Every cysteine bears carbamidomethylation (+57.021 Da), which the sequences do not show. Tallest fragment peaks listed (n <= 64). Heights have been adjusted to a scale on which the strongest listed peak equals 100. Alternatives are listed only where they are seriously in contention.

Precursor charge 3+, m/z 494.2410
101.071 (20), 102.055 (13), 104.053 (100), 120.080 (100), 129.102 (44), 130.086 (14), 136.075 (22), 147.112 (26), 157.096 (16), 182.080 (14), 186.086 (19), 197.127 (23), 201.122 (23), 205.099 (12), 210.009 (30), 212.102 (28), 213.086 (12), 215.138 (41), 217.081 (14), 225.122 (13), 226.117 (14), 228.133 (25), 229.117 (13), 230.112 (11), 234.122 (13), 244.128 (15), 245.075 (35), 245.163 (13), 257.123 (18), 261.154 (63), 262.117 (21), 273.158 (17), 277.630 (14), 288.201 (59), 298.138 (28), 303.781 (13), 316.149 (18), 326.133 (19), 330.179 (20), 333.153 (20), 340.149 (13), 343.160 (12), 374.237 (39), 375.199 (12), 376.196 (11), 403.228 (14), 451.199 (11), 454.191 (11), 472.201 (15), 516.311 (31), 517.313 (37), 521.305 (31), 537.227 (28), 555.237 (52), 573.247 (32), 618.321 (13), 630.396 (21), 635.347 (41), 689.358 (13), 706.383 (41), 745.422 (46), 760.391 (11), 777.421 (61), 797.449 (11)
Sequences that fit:
- EDVQTMAANFLNK | 0.99
Modifications: none
Calculated mass: 1479.7028 Da
Precursor mass error: -1.1 ppm
Bonds covered: 10 of 12
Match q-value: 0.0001
Cleavage: one end was not made by the enzyme
Residues whose order the peaks leave open: E1-D2, V3-Q4
Fragment matches:
101.071 20 immonium Q
102.055 13 a1
104.053 100 immonium M
120.080 100 immonium F
129.102 44 y1-H2O
130.086 14 y1-NH3
136.075 22 n/a
147.112 26 y1
157.096 16 n/a
182.080 14 n/a
186.086 19 internal AN
197.127 23 n/a
201.122 23 n/a
205.099 12 n/a
210.009 30 n/a
212.102 28 internal QT-H2O
213.086 12 n/a
215.138 41 n/a
217.081 14 a2
225.122 13 n/a
226.117 14 n/a
228.133 25 internal VQ
229.117 13 n/a
230.112 11 internal QT
234.122 13 internal NF-CO
244.128 15 y2-NH3
245.075 35 b2
245.163 13 n/a
257.123 18 internal AAN
261.154 63 y2
262.117 21 internal NF
273.158 17 n/a
277.630 14 n/a
288.201 59 n/a
298.138 28 n/a
303.781 13 n/a
316.149 18 a3
326.133 19 b3-H2O
330.179 20 n/a
333.153 20 internal ANF
340.149 13 n/a
343.160 12 internal DVQ
374.237 39 y3
375.199 12 internal NFL
376.196 11 n/a
403.228 14 n/a
451.199 11 n/a
454.191 11 b4-H2O
472.201 15 b4
516.311 31 n/a
517.313 37 n/a
521.305 31 y4
537.227 28 n/a
555.237 52 b5-H2O
573.247 32 b5
618.321 13 y5-NH3
630.396 21 n/a
635.347 41 y5
689.358 13 y6-NH3
706.383 41 y6
745.422 46 n/a
760.391 11 y7-NH3
777.421 61 y7
797.449 11 n/a

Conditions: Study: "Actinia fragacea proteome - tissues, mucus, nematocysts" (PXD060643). Sampled organism(s): Actinia fragacea. Sample details: extract: SDT buffer protein extract, trypsin digest. The digestion used trypsin. MS2 spectra: HCD, acquired on Q Exactive HF.